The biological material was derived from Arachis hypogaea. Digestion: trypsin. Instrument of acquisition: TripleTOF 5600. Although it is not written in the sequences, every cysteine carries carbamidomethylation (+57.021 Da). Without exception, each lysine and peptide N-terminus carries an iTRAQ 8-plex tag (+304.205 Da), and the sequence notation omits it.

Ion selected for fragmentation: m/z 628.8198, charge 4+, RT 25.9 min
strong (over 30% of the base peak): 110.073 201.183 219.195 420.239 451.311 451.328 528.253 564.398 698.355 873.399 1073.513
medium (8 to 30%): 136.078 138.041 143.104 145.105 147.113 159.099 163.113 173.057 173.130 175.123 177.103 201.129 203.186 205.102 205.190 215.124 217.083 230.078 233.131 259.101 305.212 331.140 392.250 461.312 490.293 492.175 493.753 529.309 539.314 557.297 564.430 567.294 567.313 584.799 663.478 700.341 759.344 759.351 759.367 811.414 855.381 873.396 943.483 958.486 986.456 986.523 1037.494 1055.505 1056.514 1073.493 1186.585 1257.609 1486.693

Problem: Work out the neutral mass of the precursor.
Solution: Taking the proton mass 1.00728 off the m/z and then multiplying by 4 gives 2511.250 Da.

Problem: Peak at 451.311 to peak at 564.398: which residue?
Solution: The observed gap, 113.087, agrees with the residue mass of leucine or isoleucine (L/I), 113.084.

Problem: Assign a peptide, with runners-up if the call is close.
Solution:
#1 DHSDNLSLAGDGFDTVIK (99%)

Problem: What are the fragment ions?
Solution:
451.31  y1
564.40  y2
663.48  y3
698.36  y17^3+
420.24  b1
557.30  b2
759.35  b4
873.40  b5
493.75  b6^2+
1073.51  b7
1186.59  b8
1257.61  b9
1486.69  b12
855.38  b5-18
1055.51  b7-18
528.25  b7-18^2+
584.80  b8-18^2+
392.25  a1
529.31  a2
230.08  internal DN
110.07  immonium H
305.21  cleaved tag

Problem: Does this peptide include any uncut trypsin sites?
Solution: There are none.

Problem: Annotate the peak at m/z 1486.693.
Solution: The peak at m/z 1486.693 belongs to b12, i.e. the first 12 residues (DHSDNLSLAGDG), charge 1+.